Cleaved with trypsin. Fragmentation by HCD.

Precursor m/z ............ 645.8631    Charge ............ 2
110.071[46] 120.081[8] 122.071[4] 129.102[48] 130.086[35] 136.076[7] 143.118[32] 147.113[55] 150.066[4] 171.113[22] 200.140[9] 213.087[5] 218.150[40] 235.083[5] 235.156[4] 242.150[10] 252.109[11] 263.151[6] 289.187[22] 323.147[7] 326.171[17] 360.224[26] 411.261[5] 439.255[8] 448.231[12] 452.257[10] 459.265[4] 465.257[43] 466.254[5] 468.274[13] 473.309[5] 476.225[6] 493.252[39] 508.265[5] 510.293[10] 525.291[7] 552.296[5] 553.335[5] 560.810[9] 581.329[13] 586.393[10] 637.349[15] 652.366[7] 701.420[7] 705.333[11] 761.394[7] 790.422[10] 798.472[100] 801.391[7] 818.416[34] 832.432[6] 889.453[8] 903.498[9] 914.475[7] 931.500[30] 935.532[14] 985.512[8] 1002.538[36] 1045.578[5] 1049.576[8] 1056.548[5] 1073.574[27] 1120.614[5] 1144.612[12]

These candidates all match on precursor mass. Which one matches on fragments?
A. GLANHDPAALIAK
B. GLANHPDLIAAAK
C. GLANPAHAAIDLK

Answer: B

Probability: 99%
Assigned peaks:
110.071 imm. H
129.102 y1-H2O
130.086 y1-NH3
143.118 a2
147.113 y1
171.113 b2
200.140 y2-H2O
213.087 int PD
218.150 y2
242.150 b3
252.109 int NH
289.187 y3
323.147 int ANH
326.171 int PDL
360.224 y4
439.255 int PDLI
459.265 y9-H2O++
465.257 a5
466.254 b9++
468.274 y9++
473.309 y5
476.225 b5-NH3
493.252 b5
510.293 int PDLIA
525.291 y10++
552.296 y11-NH3++
560.810 y11++
581.329 int PDLIAA
586.393 y6
637.349 prec-NH3++
701.420 y7
705.333 b7
790.422 a8
798.472 y8
801.391 b8-NH3
818.416 b8
914.475 b9-NH3
931.500 b9
935.532 y9
985.512 b10-NH3
1002.538 b10
1045.578 a11
1049.576 y10
1056.548 b11-NH3
1073.574 b11
1120.614 y11
1144.612 b12